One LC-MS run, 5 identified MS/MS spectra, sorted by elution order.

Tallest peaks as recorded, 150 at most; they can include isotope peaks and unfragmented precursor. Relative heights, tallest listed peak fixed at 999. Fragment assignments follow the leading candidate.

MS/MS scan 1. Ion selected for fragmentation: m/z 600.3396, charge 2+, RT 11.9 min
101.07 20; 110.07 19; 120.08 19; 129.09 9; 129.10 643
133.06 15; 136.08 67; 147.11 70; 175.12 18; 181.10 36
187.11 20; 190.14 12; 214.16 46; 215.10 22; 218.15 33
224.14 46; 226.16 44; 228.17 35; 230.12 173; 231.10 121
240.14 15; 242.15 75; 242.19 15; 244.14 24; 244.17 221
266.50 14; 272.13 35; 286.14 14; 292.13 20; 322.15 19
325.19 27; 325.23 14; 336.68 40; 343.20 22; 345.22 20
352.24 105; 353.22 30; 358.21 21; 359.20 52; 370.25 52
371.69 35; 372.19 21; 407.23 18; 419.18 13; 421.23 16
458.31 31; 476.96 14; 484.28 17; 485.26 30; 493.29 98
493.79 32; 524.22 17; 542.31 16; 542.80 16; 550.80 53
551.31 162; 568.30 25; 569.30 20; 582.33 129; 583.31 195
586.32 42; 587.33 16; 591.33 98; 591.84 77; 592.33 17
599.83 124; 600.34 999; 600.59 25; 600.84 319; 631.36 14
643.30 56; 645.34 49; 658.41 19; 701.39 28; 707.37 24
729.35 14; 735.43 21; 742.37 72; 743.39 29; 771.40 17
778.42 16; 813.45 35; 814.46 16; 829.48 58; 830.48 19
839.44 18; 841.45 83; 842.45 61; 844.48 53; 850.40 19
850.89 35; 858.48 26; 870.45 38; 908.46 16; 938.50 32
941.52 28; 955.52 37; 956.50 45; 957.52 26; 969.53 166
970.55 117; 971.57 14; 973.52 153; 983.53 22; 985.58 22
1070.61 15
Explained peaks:
101.07	imm. Q
129.10	y1-18
147.11	y1
187.11	a2
215.10	b2
226.16	y2-18
244.17	y2
272.13	b3
345.22	y3
371.69	b7^2
372.19	int. KQD
458.31	y4
484.28	y9-18^2
493.29	y9^2
493.79	y9^2 isotope
550.80	y10^2
591.33	precursor-18^2
591.84	precursor-18^2 isotope
701.39	y6
742.37	b7
829.48	y7
830.48	y7 isotope
938.50	b9-18
956.50	b9
957.52	b9 isotope
985.58	y9
Peptide: VDGVKQDLTPK [very high]
Bond coverage: 9 of 10
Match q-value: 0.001
Source protein: Stage 0 sporulation protein A homolog (SAMN02745219_00660, A0A1M6CG43)

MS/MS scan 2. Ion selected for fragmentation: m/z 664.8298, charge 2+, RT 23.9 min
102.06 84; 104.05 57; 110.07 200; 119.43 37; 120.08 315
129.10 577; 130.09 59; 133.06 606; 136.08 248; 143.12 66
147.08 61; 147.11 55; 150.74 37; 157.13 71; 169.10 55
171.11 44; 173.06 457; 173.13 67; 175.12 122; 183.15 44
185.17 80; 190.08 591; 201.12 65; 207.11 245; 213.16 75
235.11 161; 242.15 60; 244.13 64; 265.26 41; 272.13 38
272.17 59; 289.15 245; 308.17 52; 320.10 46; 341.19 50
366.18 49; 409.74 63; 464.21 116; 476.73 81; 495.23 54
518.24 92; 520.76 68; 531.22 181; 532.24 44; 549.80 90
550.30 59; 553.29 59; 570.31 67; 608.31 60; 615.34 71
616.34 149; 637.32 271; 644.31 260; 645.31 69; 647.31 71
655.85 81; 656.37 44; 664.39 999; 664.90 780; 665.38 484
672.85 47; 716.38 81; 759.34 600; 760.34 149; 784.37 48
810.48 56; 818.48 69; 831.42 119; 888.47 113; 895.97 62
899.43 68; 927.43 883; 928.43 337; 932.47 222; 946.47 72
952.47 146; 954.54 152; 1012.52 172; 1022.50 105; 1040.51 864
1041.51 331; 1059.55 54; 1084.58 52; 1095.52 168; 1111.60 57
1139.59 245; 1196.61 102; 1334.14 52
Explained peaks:
102.06	imm. E
110.07	imm. H
133.06	y1
136.08	imm. Y
169.10	int. PA
173.06	y2-17
185.17	int. LV-28
190.08	y2
213.16	int. LV
272.13	y3-17
289.15	y3
366.18	int. HID
464.21	b8^2
520.76	b9^2
531.22	b4
644.31	b5
645.31	b5 isotope
759.34	b6
760.34	b6 isotope
899.43	a8
927.43	b8
928.43	b8 isotope
1012.52	a9
1022.50	b9-18
1040.51	b9
1041.51	b9 isotope
1139.59	b10
1196.61	b11
Peptide: TYEHIDPALVGN [very high]
Bond coverage: 7 of 11
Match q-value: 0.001

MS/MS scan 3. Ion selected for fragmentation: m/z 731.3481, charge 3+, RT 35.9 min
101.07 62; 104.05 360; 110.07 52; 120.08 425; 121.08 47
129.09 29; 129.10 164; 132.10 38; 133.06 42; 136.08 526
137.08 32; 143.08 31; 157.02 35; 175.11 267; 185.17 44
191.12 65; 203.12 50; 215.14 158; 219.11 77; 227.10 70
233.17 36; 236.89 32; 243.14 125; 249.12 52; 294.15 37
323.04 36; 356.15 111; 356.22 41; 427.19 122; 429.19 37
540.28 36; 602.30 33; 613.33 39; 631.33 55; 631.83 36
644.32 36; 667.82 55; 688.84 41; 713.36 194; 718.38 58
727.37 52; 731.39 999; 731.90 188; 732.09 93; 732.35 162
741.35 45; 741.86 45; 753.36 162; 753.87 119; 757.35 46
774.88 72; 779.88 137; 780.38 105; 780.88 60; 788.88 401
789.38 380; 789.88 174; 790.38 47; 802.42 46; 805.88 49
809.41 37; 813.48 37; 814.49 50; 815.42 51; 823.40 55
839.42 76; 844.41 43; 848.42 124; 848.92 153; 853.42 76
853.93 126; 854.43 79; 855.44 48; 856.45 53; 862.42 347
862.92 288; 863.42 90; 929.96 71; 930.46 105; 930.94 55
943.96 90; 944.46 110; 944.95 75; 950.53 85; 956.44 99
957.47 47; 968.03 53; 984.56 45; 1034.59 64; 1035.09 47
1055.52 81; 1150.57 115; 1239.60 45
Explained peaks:
104.05	imm. M
110.07	imm. H
120.08	imm. F
121.08	imm. F isotope
136.08	imm. Y
137.08	imm. Y isotope
175.11	y2
191.12	int. AF-28
215.14	a2
219.11	int. AF
227.10	int. PE
243.14	b2
356.15	int. PEE
356.22	b3
427.19	int. PEEA
688.84	b12^2
753.36	b13^2
753.87	b13^2 isotope
779.88	b14-18^2
780.38	b14-18^2 isotope
780.88	b14-18^2 2nd isotope
788.88	b14^2
789.38	b14^2 isotope
789.88	b14^2 2nd isotope
790.38	b14^2 3rd isotope
853.42	b15-18^2
862.42	b15^2
862.92	b15^2 isotope
863.42	b15^2 2nd isotope
943.96	b16^2
944.46	b16^2 isotope
944.95	b16^2 2nd isotope
1150.57	b10
Peptide: EILEGKHDDLPEEAFYMVG [very high]
Bond coverage: 9 of 18
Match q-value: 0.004
Source protein: ATP synthase subunit beta (atpD, A0A1M6HP77)

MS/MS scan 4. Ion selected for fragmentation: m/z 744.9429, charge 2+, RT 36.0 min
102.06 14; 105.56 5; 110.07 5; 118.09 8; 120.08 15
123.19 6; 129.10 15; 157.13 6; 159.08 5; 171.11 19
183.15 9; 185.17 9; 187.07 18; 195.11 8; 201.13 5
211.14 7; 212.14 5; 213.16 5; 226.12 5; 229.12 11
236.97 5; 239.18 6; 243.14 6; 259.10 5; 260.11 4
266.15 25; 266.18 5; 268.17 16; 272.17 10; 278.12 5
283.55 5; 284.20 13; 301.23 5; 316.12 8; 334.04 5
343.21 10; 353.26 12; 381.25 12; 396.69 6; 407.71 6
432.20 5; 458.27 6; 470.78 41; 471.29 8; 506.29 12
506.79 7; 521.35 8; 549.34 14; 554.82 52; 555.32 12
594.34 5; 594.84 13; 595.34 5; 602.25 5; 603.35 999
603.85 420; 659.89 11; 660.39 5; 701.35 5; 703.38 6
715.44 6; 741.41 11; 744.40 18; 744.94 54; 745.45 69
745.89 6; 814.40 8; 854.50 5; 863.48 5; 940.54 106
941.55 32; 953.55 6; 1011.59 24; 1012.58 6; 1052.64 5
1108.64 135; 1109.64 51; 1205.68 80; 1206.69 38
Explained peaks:
171.11	b2
183.15	int. LP-28
195.11	int. PP
211.14	int. LP
226.12	int. PQ
260.11	int. QM
266.15	int. PPA
266.18	b3-18
268.17	int. GLP
272.17	y2
284.20	b3
343.21	y3
353.26	a4
381.25	b4
470.78	y8^2
506.29	y9^2
506.79	y9^2 isotope
521.35	a6
549.34	b6
554.82	y10^2
555.32	y10^2 isotope
594.84	y11-17^2
603.35	y11^2
603.85	y11^2 isotope
659.89	y12^2
715.44	y6
744.94	precursor^2
745.45	precursor^2 isotope
940.54	y8
941.55	y8 isotope
1011.59	y9
1108.64	y10
1109.64	y10 isotope
1205.68	y11
1206.69	y11 isotope
Peptide: IGLPPAPQMIKAPR [high]
Bond coverage: 8 of 13
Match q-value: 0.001
Source protein: Dissimilatory sulfite reductase alpha subunit (SAMN02745219_00872, A0A1M6D9M2)

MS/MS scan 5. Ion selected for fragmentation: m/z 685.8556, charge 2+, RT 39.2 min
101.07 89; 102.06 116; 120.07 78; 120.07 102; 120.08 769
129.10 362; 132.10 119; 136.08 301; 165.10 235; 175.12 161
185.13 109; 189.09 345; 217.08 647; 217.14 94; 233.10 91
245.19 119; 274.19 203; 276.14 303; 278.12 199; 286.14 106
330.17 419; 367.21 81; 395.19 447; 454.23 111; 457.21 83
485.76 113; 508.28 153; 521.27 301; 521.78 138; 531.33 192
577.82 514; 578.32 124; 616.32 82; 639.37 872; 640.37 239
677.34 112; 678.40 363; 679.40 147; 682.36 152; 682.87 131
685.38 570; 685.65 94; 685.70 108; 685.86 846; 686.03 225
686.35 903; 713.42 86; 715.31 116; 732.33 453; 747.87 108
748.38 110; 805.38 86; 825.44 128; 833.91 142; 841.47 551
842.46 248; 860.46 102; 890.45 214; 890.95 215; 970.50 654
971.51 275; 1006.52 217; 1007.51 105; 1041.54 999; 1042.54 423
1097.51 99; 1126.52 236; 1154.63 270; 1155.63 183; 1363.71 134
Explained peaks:
102.06	imm. E
120.08	imm. F
136.08	imm. Y
175.12	y1
185.13	int. IA
189.09	a2
217.08	b2
274.19	y2
330.17	b3
485.76	y7^2
521.27	y8^2
521.78	y8^2 isotope
531.33	y4
577.82	y9^2
578.32	y9^2 isotope
677.34	precursor-17^2
678.40	y5
679.40	y5 isotope
685.86	precursor^2
686.35	precursor^2 isotope
841.47	y6
970.50	y7
971.51	y7 isotope
1041.54	y8
1042.54	y8 isotope
1097.51	b9
1154.63	y9
1155.63	y9 isotope
Peptide: SEIAEYFKEVR [very high]
Bond coverage: 8 of 10
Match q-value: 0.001
Source protein: Oxaloacetate decarboxylase, alpha subunit (SAMN02745219_00413, A0A1M6BJ42)

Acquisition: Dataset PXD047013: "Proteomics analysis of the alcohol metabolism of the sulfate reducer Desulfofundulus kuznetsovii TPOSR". Species of origin: Desulfofundulus sp. TPOSR. Recorded for this sample: strain: TPOSR (DSM 110707); genome: GCF_011393055.1; material: cells; treatment: methanol (20 mM) as electron donor; time: mid-exponential phase. The peptides result from digestion with trypsin. Acquired on Orbitrap Exploris 480 with HCD.